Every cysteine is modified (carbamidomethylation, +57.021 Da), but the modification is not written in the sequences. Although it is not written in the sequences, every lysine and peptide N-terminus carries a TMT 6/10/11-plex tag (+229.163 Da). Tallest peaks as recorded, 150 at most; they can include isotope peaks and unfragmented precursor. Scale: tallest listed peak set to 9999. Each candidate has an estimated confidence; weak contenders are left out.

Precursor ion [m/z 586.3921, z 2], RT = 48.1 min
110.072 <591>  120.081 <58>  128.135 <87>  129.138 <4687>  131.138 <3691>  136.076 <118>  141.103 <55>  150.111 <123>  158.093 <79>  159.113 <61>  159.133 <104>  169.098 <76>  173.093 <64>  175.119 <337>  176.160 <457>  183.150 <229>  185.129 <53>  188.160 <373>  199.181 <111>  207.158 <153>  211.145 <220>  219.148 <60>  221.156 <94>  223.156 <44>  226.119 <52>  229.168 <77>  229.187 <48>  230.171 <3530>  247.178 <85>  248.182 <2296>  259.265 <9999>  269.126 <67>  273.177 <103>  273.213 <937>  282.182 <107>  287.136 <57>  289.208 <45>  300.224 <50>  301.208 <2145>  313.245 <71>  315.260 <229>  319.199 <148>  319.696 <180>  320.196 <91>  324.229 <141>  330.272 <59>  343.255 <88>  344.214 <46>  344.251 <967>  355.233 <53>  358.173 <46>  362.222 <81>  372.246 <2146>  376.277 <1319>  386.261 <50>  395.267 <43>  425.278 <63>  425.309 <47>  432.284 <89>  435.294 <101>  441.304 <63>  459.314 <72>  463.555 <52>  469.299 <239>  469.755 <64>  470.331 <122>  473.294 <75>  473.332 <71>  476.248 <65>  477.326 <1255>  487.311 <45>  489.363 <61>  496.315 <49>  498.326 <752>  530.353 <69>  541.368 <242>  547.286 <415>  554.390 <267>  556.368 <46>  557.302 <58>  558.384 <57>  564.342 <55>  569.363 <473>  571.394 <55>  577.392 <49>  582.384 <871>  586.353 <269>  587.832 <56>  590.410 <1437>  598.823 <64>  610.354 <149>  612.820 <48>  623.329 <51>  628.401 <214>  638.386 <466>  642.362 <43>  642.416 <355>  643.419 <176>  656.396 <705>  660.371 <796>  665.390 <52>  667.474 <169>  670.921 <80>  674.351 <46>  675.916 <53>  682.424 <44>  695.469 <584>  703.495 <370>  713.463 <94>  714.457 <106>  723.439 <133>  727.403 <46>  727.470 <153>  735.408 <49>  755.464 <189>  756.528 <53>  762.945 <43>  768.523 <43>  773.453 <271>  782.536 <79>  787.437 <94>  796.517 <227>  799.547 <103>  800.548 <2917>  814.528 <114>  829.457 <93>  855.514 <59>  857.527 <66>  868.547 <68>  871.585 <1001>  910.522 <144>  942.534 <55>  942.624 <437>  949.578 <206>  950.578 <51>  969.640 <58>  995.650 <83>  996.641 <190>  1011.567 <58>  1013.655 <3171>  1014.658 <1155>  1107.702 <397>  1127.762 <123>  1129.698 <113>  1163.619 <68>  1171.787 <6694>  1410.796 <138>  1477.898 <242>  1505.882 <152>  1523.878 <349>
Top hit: AAPILTK 99%
Formula: C49[13C]8H100N10[15N]2O13
Theoretical neutral mass: 1170.7742 Da
Precursor mass error: -3.9 ppm
Bonds covered: 6 of 6
Protein: 6-phosphogluconate dehydrogenase, NAD(+)-dependent, decarboxylating (gntZ, P12013)
Location: 151-157
Protein's organism: Bacillus subtilis
Identified fragments:
376.28,y1
477.33,y2
590.41,y3
703.50,y4
800.55,y5
871.59,y6
301.21,b1
372.25,b2
469.30,b3
582.38,b4
695.47,b5
796.52,b6
459.31,y2-H2O
782.54,y5-H2O
273.21,a1
344.25,a2
441.30,a3
554.39,a4
667.47,a5
768.52,a6
577.39,precursor-H2O++
1171.79,precursor
282.18,internal API
324.23,internal PIL
395.27,internal APIL
425.28,internal PILT
230.17,cleaved tag
128.14,reporter
129.14,reporter
131.14,reporter

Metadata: Species of origin: Bacillus subtilis PY79. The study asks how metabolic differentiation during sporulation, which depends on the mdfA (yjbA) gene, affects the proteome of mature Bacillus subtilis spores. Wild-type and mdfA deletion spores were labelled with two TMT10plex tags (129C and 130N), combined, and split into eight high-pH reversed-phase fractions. The sample: strain: PY79; material: mature spores; extract: high pH reversed-phase peptide fraction; fraction: 7. The sample was digested using trypsin. Run on Orbitrap Fusion.